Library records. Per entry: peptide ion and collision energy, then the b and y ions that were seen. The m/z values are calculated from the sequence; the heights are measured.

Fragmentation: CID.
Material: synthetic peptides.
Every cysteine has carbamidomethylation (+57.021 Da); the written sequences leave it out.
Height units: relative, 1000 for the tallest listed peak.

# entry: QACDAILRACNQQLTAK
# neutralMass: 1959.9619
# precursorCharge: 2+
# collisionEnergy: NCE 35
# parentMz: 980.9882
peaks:
(319.198 m/z, 77) [y3] (360.134 m/z, 11) [b3] (432.282 m/z, 81) [y4] (475.161 m/z, 23) [b4] (481.740 m/z, 2) [y8++] (500.256 m/z, 6) [b9++] (517.258 m/z, 1) [y9++] (546.198 m/z, 11) [b5] (560.340 m/z, 32) [y5] (580.271 m/z, 8) [b10++]
(637.292 m/z, 8) [b11++] (651.851 m/z, 29) [y11++] (659.282 m/z, 25) [b6] (688.399 m/z, 46) [y6] (701.322 m/z, 38) [b12++] (708.393 m/z, 8) [y12++] (743.912 m/z, 1000) [y13++] (765.351 m/z, 35) [b13++] (772.366 m/z, 28) [b7] (801.425 m/z, 59) [y14++]
(802.442 m/z, 83) [y7] (821.893 m/z, 30) [b14++] (872.417 m/z, 97) [b15++] (881.440 m/z, 162) [y15++] (907.935 m/z, 206) [b16++] (916.959 m/z, 103) [y16++] (928.467 m/z, 102) [b8] (999.504 m/z, 64) [b9] (1033.510 m/z, 134) [y9] (1159.535 m/z, 82) [b10]
(1189.611 m/z, 104) [y10] (1273.578 m/z, 53) [b11] (1302.695 m/z, 111) [y11] (1401.636 m/z, 77) [b12] (1415.779 m/z, 23) [y12] (1486.816 m/z, 159) [y13] (1529.695 m/z, 72) [b13] (1601.843 m/z, 21) [y14] (1642.779 m/z, 128) [b14] (1743.827 m/z, 42) [b15]
(1761.873 m/z, 8) [y15] (1814.864 m/z, 16) [b16]

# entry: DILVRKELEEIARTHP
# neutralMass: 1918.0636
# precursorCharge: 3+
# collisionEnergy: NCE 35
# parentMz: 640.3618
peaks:
(229.118 m/z, 26) [b2] (253.130 m/z, 4) [y2] (299.190 m/z, 1) [b5++] (342.202 m/z, 28) [b3] (347.703 m/z, 12) [y6++] (354.177 m/z, 9) [y3] (363.237 m/z, 4) [b6++] (412.225 m/z, 26) [y7++] (427.758 m/z, 11) [b7++] (441.271 m/z, 7) [b4]
(484.300 m/z, 19) [b8++] (510.278 m/z, 15) [y4] (533.288 m/z, 34) [y9++] (581.315 m/z, 82) [y5] (597.372 m/z, 49) [b5] (613.343 m/z, 56) [b10++] (661.857 m/z, 12) [y11++] (669.885 m/z, 15) [b11++] (694.399 m/z, 51) [y6] (705.404 m/z, 7) [b12++]
(725.467 m/z, 20) [b6] (739.907 m/z, 33) [y12++] (783.454 m/z, 37) [b13++] (789.442 m/z, 66) [y13++] (823.442 m/z, 50) [y7] (833.978 m/z, 58) [b14++] (845.984 m/z, 128) [y14++] (854.509 m/z, 30) [b7] (902.507 m/z, 1000) [b15++] (902.526 m/z, 1000) [y15++]
(952.485 m/z, 23) [y8] (967.594 m/z, 12) [b8] (1065.569 m/z, 8) [y9] (1096.636 m/z, 12) [b9] (1225.679 m/z, 8) [b10] (1322.706 m/z, 1) [y11] (1338.763 m/z, 1) [b11] (1409.800 m/z, 2) [b12]

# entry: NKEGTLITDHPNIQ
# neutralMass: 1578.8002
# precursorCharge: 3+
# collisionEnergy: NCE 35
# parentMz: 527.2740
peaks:
(147.076 m/z, 1) [y1] (215.108 m/z, 1) [b4++] (243.145 m/z, 7) [b2] (260.160 m/z, 14) [y2] (304.661 m/z, 1) [y5++] (322.174 m/z, 9) [b6++] (372.188 m/z, 3) [b3] (374.203 m/z, 1) [y3] (378.716 m/z, 54) [b7++] (412.698 m/z, 27) [y7++]
(429.209 m/z, 25) [b4] (429.240 m/z, 25) [b8++] (469.241 m/z, 54) [y8++] (471.256 m/z, 7) [y4] (486.753 m/z, 7) [b9++] (530.257 m/z, 1) [b5] (555.283 m/z, 19) [b10++] (576.306 m/z, 1) [y10++] (603.809 m/z, 4) [b11++] (604.817 m/z, 3) [y11++]
(608.315 m/z, 3) [y5] (643.341 m/z, 66) [b6] (660.831 m/z, 92) [b12++] (669.338 m/z, 7) [y12++] (717.373 m/z, 1000) [b13++] (723.342 m/z, 23) [y6] (733.386 m/z, 1) [y13++] (756.425 m/z, 24) [b7] (824.390 m/z, 76) [y7] (857.473 m/z, 1) [b8]
(937.474 m/z, 6) [y8] (972.500 m/z, 1) [b9] (1109.559 m/z, 1) [b10] (1206.611 m/z, 1) [b11]

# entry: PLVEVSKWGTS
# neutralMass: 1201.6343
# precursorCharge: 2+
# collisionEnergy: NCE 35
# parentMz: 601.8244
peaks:
(207.098 m/z, 34) [y2] (211.144 m/z, 337) [b2] (264.119 m/z, 12) [y3] (310.213 m/z, 257) [b3] (333.166 m/z, 3) [y6++] (377.229 m/z, 5) [b7++] (439.255 m/z, 543) [b4] (447.222 m/z, 16) [y8++] (450.198 m/z, 136) [y4] (470.269 m/z, 108) [b8++]
(496.756 m/z, 47) [y9++] (498.779 m/z, 70) [b9++] (538.324 m/z, 640) [b5] (549.303 m/z, 196) [b10++] (553.298 m/z, 44) [y10++] (578.293 m/z, 500) [y5] (625.356 m/z, 271) [b6] (665.325 m/z, 1000) [y6] (753.451 m/z, 202) [b7] (764.394 m/z, 604) [y7]
(893.436 m/z, 600) [y8] (939.530 m/z, 121) [b8] (992.505 m/z, 856) [y9] (996.551 m/z, 83) [b9] (1097.599 m/z, 28) [b10] (1105.589 m/z, 64) [y10]

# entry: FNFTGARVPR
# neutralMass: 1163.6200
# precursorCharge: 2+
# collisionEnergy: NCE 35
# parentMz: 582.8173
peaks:
(175.119 m/z, 120) [y1] (262.119 m/z, 651) [b2] (272.172 m/z, 360) [y2] (299.693 m/z, 37) [y5++] (328.204 m/z, 106) [y6++] (371.240 m/z, 277) [y3] (378.727 m/z, 94) [y7++] (409.187 m/z, 181) [b3] (447.235 m/z, 42) [b8++] (452.262 m/z, 388) [y8++]
(495.761 m/z, 37) [b9++] (509.283 m/z, 366) [y9++] (510.235 m/z, 288) [b4] (527.341 m/z, 86) [y4] (567.256 m/z, 74) [b5] (598.378 m/z, 40) [y5] (638.293 m/z, 1000) [b6] (655.400 m/z, 153) [y6] (756.448 m/z, 173) [y7] (794.394 m/z, 328) [b7]
(893.463 m/z, 322) [b8] (903.516 m/z, 139) [y8] (990.516 m/z, 210) [b9] (1017.559 m/z, 365) [y9]

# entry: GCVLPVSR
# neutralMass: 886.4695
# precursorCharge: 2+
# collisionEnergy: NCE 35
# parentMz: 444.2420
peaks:
(175.119 m/z, 10) [y1] (218.059 m/z, 376) [b2] (229.640 m/z, 3) [y4++] (262.151 m/z, 27) [y2] (286.182 m/z, 2) [y5++] (317.128 m/z, 512) [b3] (335.716 m/z, 6) [y6++] (361.219 m/z, 10) [y3] (415.731 m/z, 20) [y7++] (430.212 m/z, 622) [b4]
(458.272 m/z, 959) [y4] (527.265 m/z, 8) [b5] (571.356 m/z, 1000) [y5] (626.333 m/z, 21) [b6] (670.425 m/z, 721) [y6] (713.365 m/z, 21) [b7]

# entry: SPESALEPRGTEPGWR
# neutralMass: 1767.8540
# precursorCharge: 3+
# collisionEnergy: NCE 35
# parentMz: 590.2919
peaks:
(175.119 m/z, 3) [y1] (181.103 m/z, 1) [y2++] (185.092 m/z, 34) [b2] (258.140 m/z, 13) [y4++] (314.135 m/z, 65) [b3] (322.661 m/z, 1) [y5++] (361.198 m/z, 3) [y2] (373.185 m/z, 5) [y6++] (401.167 m/z, 35) [b4] (418.220 m/z, 8) [y3]
(472.204 m/z, 54) [b5] (479.746 m/z, 6) [y8++] (484.246 m/z, 10) [b9++] (515.273 m/z, 139) [y4] (528.273 m/z, 1000) [y9++] (563.280 m/z, 23) [b11++] (585.288 m/z, 5) [b6] (627.802 m/z, 35) [b12++] (644.315 m/z, 6) [y5] (649.336 m/z, 597) [y11++]
(676.328 m/z, 4) [b13++] (684.855 m/z, 313) [y12++] (704.839 m/z, 4) [b14++] (714.330 m/z, 105) [b7] (728.371 m/z, 811) [y13++] (745.363 m/z, 5) [y6] (792.892 m/z, 599) [y14++] (797.878 m/z, 7) [b15++] (802.384 m/z, 22) [y7] (811.383 m/z, 14) [b8]
(841.418 m/z, 17) [y15++] (967.484 m/z, 1) [b9] (1024.506 m/z, 1) [b10] (1125.553 m/z, 1) [b11] (1254.596 m/z, 1) [b12] (1408.670 m/z, 1) [b14]

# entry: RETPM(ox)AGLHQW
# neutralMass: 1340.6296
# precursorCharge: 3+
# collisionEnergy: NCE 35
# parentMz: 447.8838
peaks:
(194.103 m/z, 1) [b3++] (205.097 m/z, 167) [y1] (235.611 m/z, 20) [y3++] (242.629 m/z, 116) [b4++] (286.151 m/z, 282) [b2] (292.153 m/z, 17) [y4++] (316.147 m/z, 366) [b5++] (320.664 m/z, 196) [y5++] (333.156 m/z, 73) [y2] (351.666 m/z, 216) [b6++]
(356.182 m/z, 192) [y6++] (380.176 m/z, 305) [b7++] (387.199 m/z, 162) [b3] (436.718 m/z, 644) [b8++] (470.215 m/z, 193) [y3] (478.226 m/z, 153) [y8++] (484.251 m/z, 18) [b4] (505.248 m/z, 71) [b9++] (528.750 m/z, 19) [y9++] (569.277 m/z, 1000) [b10++]
(583.299 m/z, 316) [y4] (593.271 m/z, 5) [y10++] (631.287 m/z, 136) [b5] (640.320 m/z, 474) [y5] (702.324 m/z, 46) [b6] (711.357 m/z, 648) [y6] (759.345 m/z, 20) [b7] (858.393 m/z, 16) [y7] (872.429 m/z, 6) [b8] (955.445 m/z, 3) [y8]
(1009.488 m/z, 1) [b9]

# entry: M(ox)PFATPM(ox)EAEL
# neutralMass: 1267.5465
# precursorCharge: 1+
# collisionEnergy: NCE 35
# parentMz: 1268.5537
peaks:
(392.164 m/z, 4) [b3] (564.249 m/z, 96) [b5] (608.260 m/z, 9) [y5] (705.312 m/z, 1000) [y6] (806.360 m/z, 194) [y7] (808.337 m/z, 12) [b7] (877.397 m/z, 111) [y8] (937.379 m/z, 57) [b8] (1008.417 m/z, 151) [b9] (1024.466 m/z, 97) [y9]
(1121.518 m/z, 45) [y10] (1137.459 m/z, 237) [b10]

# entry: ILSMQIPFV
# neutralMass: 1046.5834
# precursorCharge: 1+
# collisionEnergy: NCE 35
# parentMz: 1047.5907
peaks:
(314.207 m/z, 13) [b3] (362.207 m/z, 46) [y3] (445.248 m/z, 20) [b4] (475.292 m/z, 39) [y4] (573.307 m/z, 259) [b5] (603.350 m/z, 38) [y5] (686.391 m/z, 1000) [b6] (734.391 m/z, 17) [y6] (783.443 m/z, 21) [b7] (821.423 m/z, 19) [y7]
(930.512 m/z, 487) [b8] (934.507 m/z, 16) [y8]

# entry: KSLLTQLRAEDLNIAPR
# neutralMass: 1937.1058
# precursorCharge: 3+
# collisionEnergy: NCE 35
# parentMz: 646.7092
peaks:
(216.134 m/z, 4) [b2] (272.172 m/z, 12) [y2] (272.179 m/z, 12) [b5++] (329.218 m/z, 10) [b3] (336.208 m/z, 2) [b6++] (342.214 m/z, 5) [y6++] (343.209 m/z, 18) [y3] (399.727 m/z, 6) [y7++] (442.302 m/z, 14) [b4] (456.293 m/z, 20) [y4]
(464.248 m/z, 4) [y8++] (470.801 m/z, 28) [b8++] (506.319 m/z, 9) [b9++] (543.350 m/z, 13) [b5] (570.336 m/z, 42) [y5] (570.840 m/z, 42) [b10++] (577.817 m/z, 30) [y10++] (628.354 m/z, 158) [b11++] (634.359 m/z, 40) [y11++] (671.409 m/z, 20) [b6]
(683.420 m/z, 149) [y6] (698.389 m/z, 58) [y12++] (741.917 m/z, 38) [b13++] (748.913 m/z, 264) [y13++] (784.493 m/z, 24) [b7] (798.447 m/z, 53) [y7] (798.459 m/z, 53) [b14++] (805.455 m/z, 231) [y14++] (861.997 m/z, 344) [y15++] (882.504 m/z, 17) [b16++]
(905.513 m/z, 1000) [y16++] (927.489 m/z, 20) [y8] (940.594 m/z, 5) [b8] (998.527 m/z, 14) [y9] (1011.631 m/z, 2) [b9] (1140.674 m/z, 1) [b10] (1154.628 m/z, 1) [y10] (1255.700 m/z, 1) [b11] (1267.712 m/z, 2) [y11] (1368.785 m/z, 1) [b12]
(1496.818 m/z, 1) [y13] (1666.949 m/z, 1) [b15]